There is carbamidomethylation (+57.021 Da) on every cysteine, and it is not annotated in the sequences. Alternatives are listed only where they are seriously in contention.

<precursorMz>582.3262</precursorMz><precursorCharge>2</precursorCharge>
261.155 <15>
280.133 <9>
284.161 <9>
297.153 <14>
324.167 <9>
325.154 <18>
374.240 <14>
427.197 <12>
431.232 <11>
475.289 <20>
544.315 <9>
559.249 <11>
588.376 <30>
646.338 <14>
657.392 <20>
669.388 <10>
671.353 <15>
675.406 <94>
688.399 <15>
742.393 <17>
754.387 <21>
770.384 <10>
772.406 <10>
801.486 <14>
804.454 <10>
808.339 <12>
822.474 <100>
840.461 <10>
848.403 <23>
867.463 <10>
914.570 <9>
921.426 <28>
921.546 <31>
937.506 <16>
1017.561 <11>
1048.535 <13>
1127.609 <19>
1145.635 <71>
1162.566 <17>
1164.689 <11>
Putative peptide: QNVFSLTINK, firm
Modifications: none
Calculated mass: 1162.6346 Da
Error: +2.8 ppm
Intensity explained: 50%
Bond coverage: 7 of 9
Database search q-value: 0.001
Observed mass: 1162.638 Da
Order not fixed by the main ion series: Q1-N2, N9-K10
Labelled peaks: 822.474 is y7, 675.406 is y6, 921.546 is y8, 588.376 is y5, 475.289 is y4, 657.392 is y6-H2O, 325.154 is b3-NH3, 261.155 is y2, 671.353 is b6-H2O, 374.240 is y3, 559.249 is b5-NH3, 1017.561 is y9-H2O, 772.406 is b7-H2O, 804.454 is y7-H2O, 324.167 is b3-H2O

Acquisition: The sample under study is from Adineta vaga. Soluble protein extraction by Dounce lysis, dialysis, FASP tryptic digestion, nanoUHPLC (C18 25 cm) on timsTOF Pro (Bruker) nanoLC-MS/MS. The proteins underwent trypsin digestion. Tandem mass spectra were obtained on timsTOF Pro.